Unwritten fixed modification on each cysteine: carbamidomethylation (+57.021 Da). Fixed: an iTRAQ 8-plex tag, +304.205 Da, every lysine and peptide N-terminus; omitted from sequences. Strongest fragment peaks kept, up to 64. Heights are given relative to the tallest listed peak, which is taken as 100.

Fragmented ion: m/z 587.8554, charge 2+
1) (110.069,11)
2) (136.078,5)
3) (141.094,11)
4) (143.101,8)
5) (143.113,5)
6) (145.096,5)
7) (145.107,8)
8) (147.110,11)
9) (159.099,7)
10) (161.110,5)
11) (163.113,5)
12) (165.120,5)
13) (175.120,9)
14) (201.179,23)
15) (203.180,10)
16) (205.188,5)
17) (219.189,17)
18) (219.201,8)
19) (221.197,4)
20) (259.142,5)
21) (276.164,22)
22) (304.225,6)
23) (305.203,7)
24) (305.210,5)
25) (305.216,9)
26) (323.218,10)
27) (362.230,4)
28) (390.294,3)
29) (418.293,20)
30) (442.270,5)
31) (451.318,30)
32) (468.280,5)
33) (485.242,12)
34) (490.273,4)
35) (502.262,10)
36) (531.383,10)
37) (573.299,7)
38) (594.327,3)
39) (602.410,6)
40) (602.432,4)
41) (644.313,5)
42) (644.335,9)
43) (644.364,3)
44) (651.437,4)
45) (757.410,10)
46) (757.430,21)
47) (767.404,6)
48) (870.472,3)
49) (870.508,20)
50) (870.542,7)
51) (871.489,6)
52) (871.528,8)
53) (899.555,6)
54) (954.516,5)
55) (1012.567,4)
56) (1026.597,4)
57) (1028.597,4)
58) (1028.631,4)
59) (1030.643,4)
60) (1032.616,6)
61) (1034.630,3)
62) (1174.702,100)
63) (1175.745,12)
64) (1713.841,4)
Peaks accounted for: y1 175.120; y2 276.164; y4 502.262; y5 573.299; y6 644.335; y7 757.430; b1 418.293; b2 531.383; b3 602.410; b6 899.555; y2-NH3 259.142; y4-NH3 485.242; a1 390.294; prec 1174.702; whole tag 305.210
Call: ILAAPETR
Posterior probability: 0.99
Modified residues: only the fixed ones
Molecular formula: C45[13C]7H91N14[15N]O15
Calculated mass: 1173.7024 Da
Backbone bonds with an ion: 6 of 7
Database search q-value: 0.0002
Observed mass: 1173.696 Da
Residues whose order the peaks leave open: P5-E6

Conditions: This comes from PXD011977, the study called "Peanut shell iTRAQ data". Origin (species): Arachis hypogaea. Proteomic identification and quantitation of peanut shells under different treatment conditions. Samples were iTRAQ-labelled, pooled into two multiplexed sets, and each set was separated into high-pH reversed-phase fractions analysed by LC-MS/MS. The sample: run type: fraction series; material: shell; extract: high-pH reversed-phase peptide fraction; itraq channels: mixed treatment conditions. Digestion was done with trypsin. The instrument in this experiment was TripleTOF 5600.